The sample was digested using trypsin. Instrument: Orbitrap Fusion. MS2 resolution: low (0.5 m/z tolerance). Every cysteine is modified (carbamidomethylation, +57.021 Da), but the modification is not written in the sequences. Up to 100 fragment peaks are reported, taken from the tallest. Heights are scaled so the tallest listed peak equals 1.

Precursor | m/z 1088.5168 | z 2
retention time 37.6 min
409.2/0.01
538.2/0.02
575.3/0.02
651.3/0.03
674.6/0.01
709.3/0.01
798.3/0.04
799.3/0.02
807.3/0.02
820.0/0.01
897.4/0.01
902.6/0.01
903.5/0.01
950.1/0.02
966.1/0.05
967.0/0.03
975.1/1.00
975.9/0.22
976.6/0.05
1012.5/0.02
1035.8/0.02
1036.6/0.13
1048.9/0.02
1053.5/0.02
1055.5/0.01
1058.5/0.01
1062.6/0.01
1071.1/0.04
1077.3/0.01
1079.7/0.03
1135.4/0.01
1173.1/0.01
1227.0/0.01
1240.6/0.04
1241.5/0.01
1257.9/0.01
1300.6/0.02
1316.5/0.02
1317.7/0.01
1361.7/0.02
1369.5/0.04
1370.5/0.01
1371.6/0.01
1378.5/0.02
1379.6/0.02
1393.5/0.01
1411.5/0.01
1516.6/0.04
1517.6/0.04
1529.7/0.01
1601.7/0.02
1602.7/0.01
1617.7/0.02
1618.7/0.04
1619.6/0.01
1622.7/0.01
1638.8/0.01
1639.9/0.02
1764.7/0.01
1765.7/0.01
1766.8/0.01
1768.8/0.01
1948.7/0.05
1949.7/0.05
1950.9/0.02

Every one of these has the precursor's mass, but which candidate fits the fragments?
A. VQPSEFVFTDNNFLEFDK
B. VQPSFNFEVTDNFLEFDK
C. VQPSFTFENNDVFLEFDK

Pick C, VQPSFTFENNDVFLEFDK.

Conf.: almost certain
Marked peaks: y16++ at 975.1, y16-H2O++ at 966.1, y6 at 798.3, y12 at 1516.6, y10 at 1240.6, y12 isotope at 1517.6, y11 at 1369.5, y5 at 651.3, y4 at 538.2, y13 at 1617.7, b12 at 1378.5, y6 isotope at 799.3, b12 isotope at 1379.6, y11 isotope at 1370.5, y3 at 409.2, y10 isotope at 1241.5